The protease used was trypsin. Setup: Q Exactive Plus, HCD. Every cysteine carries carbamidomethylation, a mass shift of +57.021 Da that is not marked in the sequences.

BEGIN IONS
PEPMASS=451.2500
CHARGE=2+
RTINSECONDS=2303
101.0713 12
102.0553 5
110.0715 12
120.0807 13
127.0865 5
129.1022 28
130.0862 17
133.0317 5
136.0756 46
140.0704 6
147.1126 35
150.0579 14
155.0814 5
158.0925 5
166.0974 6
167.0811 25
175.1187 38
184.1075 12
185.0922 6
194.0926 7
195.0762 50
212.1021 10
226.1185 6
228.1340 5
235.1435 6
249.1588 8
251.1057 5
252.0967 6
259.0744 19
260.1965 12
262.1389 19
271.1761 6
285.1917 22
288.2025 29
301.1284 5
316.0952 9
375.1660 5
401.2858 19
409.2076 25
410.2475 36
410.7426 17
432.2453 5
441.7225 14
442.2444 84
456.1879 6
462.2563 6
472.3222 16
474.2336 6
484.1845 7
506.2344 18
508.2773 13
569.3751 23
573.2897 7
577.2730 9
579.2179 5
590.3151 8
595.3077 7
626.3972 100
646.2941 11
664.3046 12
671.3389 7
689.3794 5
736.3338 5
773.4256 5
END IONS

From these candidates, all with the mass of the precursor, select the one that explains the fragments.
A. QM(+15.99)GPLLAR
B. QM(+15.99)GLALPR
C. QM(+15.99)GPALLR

Candidate C. Matching b and y ions: 6 for A, 5 for B and 8 for C.

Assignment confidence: 99%
Interpreted peaks:
m/z 101.0713: a1
m/z 158.0925: y1-17
m/z 175.1187: y1
m/z 212.1021: b2-64
m/z 226.1185: GPA internal
m/z 259.0744: b2-17
m/z 271.1761: y2-17
m/z 285.1917: y5^2+
m/z 288.2025: y2
m/z 316.0952: b3-17
m/z 401.2858: y3
m/z 442.2444: precursor-18^2+
m/z 472.3222: y4
m/z 484.1845: b5-17
m/z 569.3751: y5
m/z 626.3972: y6
m/z 773.4256: y7
Apparently also in the isolation window: RFSDASVQSDIK/3 at m/z 451.56, with y1 147.1126, y2 260.1965, y4 462.2563, b4 506.2344, b5 577.2730, y5 590.3151, b6 664.3046, y6 689.3794